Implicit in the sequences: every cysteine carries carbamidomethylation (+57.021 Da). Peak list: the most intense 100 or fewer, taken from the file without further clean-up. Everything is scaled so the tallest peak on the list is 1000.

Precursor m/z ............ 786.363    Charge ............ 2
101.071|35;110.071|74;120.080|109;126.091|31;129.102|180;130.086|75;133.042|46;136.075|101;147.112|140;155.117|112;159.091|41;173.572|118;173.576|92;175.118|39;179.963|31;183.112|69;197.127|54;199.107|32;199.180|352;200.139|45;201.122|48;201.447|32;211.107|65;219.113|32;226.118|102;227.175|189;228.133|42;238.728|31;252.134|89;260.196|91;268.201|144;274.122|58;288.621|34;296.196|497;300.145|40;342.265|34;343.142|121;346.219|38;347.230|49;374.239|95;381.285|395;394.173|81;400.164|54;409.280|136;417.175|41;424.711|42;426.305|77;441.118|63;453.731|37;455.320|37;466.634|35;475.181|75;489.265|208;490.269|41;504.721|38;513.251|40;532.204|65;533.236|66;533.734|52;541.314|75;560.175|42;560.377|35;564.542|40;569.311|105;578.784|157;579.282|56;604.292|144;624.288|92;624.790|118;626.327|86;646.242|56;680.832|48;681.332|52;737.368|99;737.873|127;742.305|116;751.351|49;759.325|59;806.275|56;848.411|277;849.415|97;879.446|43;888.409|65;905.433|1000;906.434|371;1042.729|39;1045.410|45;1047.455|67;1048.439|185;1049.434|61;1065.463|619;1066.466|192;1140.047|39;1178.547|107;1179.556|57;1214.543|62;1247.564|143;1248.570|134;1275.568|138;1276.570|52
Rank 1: LLS[Phospho]LCGPFDDNIK
How sure: very strong, 99%
PTMs: phosphorylation on S3
Calculated monoisotopic mass: 1570.7102 Da
Explained intensity: 66%
Bond coverage: 10 of 12
Observed mass: 1570.711 Da
Order not shown by the fragments: P7-F8
Peak annotations: 905.433 = y8; 1065.463 = y9; 296.196 = b3-H3PO4; 906.434 = y8 isotope; 199.180 = a2; 848.411 = y7; 489.265 = y4; 1066.466 = y9 isotope; 227.175 = b2; 1048.439 = y9-NH3; 129.102 = y1-H2O; 604.292 = y5; 1247.564 = y11-H3PO4; 147.112 = y1; 409.280 = b4-H3PO4; 1248.570 = y11-H3PO4 isotope; 737.873 = parent-H3PO4^2 isotope; 624.790 = y11-H3PO4^2 isotope; 120.080 = Imm-F; 1178.547 = y10; 569.311 = b5-H3PO4; 737.368 = parent-H3PO4^2; 849.415 = y7 isotope; 374.239 = y3; 624.288 = y11-H3PO4^2; 260.196 = y2; 626.327 = b6-H3PO4; 394.173 = b3; 130.086 = y1-NH3; 475.181 = internal-PFDD; 1047.455 = y9-H2O; 533.236 = y9^2; 888.409 = y8-NH3; 441.118 = internal-S[Phospho]LC; 1214.543 = b11-H3PO4; 1049.434 = y9-NH3 isotope; 274.122 = internal-LC; 1179.556 = y10 isotope; 533.734 = y9^2 isotope; 681.332 = y12-H3PO4^2 isotope; 680.832 = y12-H3PO4^2; 133.042 = Imm-C(cam); 200.139 = internal-NI-CO; 228.133 = internal-NI; 424.711 = y7^2; 417.175 = internal-GPFD; 490.269 = y4 isotope

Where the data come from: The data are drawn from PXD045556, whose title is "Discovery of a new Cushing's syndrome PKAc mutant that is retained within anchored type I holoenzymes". Organisms in this study: Escherichia coli and Homo sapiens. Conditions of this sample: material: purified recombinant PKA catalytic subunit; genotype: PKAc W196G; method: nano-LC C18, Orbitrap Fusion, HCD DDA.